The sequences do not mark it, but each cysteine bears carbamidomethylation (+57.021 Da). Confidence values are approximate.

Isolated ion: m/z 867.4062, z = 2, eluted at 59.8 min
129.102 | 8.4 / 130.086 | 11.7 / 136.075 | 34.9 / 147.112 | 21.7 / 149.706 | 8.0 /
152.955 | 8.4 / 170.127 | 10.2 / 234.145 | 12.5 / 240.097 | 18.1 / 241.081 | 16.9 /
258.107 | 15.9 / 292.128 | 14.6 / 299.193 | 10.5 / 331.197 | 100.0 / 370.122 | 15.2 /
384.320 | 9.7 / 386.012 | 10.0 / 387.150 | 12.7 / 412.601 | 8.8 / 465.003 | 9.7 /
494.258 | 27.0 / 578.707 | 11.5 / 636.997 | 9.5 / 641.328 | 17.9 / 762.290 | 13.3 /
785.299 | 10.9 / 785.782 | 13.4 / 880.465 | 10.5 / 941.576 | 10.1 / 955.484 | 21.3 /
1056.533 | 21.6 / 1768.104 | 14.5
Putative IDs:
#1 QEEYQTSQVFYPSK (prob. 0.99)
Modified residues: none | Formula: C78H112N18O27 | Error: +2.0 ppm | Bond coverage: 9 of 13 | Protein match: Prolyl endopeptidase (LOC115579481, A0A671VTG7) | Position in protein: 482-495 | Protein's organism: Sparus aurata | Order taken from the database: Q1-E2, Y4-Q5, S7-V9
Fragment annotation:
y_1-H2O	129.102
y_1-NH3	130.086
immonium Y	136.075
y_1	147.112
y_2	234.145
b_2-H2O	240.097
b_2-NH3	241.081
b_2	258.107
internal YQ	292.128
y_3	331.197
b_3-NH3	370.122
b_3	387.150
y_4	494.258
y_5	641.328
b_6-NH3	762.290
y_8	955.484
y_9	1056.533

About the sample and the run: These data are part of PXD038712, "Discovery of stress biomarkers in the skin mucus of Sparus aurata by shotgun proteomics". Source organism: Sparus aurata. Sample conditions: material: skin mucus; treatment: hypoxia. The sample was digested using trypsin. The instrument in this experiment was Q Exactive.